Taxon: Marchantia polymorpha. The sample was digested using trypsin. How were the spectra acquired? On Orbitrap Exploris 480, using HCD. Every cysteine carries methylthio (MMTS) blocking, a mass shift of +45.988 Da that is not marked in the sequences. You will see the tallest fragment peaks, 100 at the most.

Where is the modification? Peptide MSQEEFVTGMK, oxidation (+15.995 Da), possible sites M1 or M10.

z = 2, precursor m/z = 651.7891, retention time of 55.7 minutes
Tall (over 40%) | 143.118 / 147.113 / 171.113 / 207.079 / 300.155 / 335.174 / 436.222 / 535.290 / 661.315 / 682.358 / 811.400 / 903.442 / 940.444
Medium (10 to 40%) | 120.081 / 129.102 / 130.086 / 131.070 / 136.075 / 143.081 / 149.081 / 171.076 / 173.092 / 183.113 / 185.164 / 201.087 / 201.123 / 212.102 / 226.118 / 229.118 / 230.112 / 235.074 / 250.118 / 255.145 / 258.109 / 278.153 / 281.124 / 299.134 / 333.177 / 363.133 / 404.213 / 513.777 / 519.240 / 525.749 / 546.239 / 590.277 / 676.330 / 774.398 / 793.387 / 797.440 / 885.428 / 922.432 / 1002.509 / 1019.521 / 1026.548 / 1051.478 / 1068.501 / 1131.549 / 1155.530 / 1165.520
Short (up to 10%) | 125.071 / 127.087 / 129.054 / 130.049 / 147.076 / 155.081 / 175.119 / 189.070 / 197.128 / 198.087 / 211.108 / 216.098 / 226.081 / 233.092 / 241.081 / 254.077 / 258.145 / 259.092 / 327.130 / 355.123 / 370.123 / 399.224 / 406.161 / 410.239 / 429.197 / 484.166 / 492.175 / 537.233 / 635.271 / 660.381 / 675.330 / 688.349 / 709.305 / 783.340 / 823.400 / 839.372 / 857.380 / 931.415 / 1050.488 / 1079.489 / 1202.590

With the modification at M1, the peptide reads M[Oxidation]SQEEFVTGMK. The assignment to M1 agrees with y4 at 436.222, y7 at 811.400 and y8 at 940.444, while the assignment to M10 does not.

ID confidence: secure, 99%
Fragment matches:
y1 147.113
y2 278.153
y3 335.174
y4 436.222
y5 535.290
y6 682.358
y7 811.400
y8 940.444
y9 1068.501
y10 1155.530
b2 235.074
b3 363.133
b4 492.175
y1-H2O 129.102
y1-NH3 130.086
y7-H2O 793.387
y8-H2O 922.432
y9-H2O 1050.488
y9-NH3 1051.478
y9-H2O++ 525.749
b2-CH4SO 171.076
b3-CH4SO 299.134
a2 207.079
int. VTG 258.145
int. EEF 406.161
immonium F 120.081